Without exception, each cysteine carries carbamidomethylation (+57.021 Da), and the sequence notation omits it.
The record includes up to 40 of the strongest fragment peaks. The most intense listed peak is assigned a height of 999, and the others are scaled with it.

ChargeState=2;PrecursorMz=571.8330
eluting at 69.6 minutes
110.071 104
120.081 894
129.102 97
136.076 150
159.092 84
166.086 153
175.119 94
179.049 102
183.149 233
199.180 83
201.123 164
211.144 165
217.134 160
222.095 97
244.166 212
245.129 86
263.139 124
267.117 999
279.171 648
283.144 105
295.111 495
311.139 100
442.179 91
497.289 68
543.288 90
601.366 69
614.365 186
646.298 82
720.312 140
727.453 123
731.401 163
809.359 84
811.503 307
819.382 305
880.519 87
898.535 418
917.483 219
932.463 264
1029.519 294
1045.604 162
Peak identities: 175.119 = y1 +R, 601.366 = y5, 811.503 = y7 +PI, 898.535 = y8 +S, 1045.604 = y9 +F, 245.129 = b2 +PF, 880.519 = y8-H2O, 217.134 = a2, 120.081 = imm(F)
Assignment: PFSPIELALR (0.99)
Modified residues: none | Calculated mass: 1141.6495 Da | Matched intensity: 27% | Bonds covered: 5 of 9 | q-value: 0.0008 | Observed mass: 1141.651 Da | Residues whose order the peaks leave open: P4-I5, E6-L9

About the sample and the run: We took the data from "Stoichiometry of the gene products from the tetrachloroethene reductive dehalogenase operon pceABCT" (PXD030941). The peptides come from proteins digested with trypsin. The peptides were measured on Orbitrap Exploris 480.